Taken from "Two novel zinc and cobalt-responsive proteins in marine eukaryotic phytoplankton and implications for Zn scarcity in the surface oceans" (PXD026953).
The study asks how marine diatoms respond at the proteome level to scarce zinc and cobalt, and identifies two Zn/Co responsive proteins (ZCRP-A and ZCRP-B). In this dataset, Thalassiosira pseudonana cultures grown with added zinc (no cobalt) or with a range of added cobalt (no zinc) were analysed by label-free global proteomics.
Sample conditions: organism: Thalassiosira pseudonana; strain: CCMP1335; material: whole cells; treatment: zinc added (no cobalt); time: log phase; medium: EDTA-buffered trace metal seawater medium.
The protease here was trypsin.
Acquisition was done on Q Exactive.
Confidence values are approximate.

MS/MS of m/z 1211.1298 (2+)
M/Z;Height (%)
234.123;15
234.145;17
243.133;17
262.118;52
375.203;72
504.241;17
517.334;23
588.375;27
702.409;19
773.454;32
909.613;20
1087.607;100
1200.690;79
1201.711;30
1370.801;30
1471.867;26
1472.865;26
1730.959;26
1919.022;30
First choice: NFLESTEETGLLSQVANAGLLSK [99%]
Modified residues: none | Monoisotopic mass: 2420.2435 Da | Error: +0.6 ppm | Observed mass: 2420.245 Da | Order not shown by the fragments: N1-F2, S5-E8, G10-L11, S13-V15, G19-L21, S22-K23
Assignments: {"a2": 234.12, "y2": 234.15, "internal LE": 243.13, "b2": 262.12, "b3": 375.20, "b4": 504.24, "y5": 517.33, "y6": 588.38, "y7": 702.41, "y8": 773.45, "y11": 1087.61, "y12": 1200.69, "y14": 1370.80, "y15": 1471.87, "y15 13C": 1472.87}